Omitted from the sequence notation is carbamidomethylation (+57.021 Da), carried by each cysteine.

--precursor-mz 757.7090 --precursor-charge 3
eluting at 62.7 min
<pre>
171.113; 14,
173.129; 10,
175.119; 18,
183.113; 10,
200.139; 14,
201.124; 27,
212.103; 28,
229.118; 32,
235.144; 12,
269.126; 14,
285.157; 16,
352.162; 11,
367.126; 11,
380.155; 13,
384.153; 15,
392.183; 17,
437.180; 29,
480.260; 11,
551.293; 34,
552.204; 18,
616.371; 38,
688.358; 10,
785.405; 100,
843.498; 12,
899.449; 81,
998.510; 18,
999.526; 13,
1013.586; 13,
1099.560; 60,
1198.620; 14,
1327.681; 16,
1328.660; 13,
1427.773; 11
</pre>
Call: AGGPNGDLYVEVTVNPHAAFSR
Confidence in the match: fairly confident, 90%
Calculated monoisotopic mass: 2270.1080 Da
Error: -1.2 ppm
Matched intensity: 76%
Cleavages seen: 10 of 21
Measured neutral mass: 2270.105 Da
Identified fragments:
173.129,int(VT-CO)
175.119,y1
183.113,int(VT-H2O)
201.124,int(VT)
212.103,int(PN)
229.118,int(DL)
269.126,int(GPN)
380.155,b5-NH3
384.153,int(PNGD)
392.183,int(DLY)
437.180,b6-NH3
480.260,y4
551.293,y5
552.204,b7-NH3
688.358,y6
785.405,y7
899.449,y8
998.510,y9
1099.560,y10
1198.620,y11
1327.681,y12

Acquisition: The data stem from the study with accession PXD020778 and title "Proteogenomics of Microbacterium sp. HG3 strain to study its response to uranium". Biological source: Microbacterium sp. Experimental condition: strain: HG3. Protease: trypsin. The spectra were recorded on Q Exactive HF.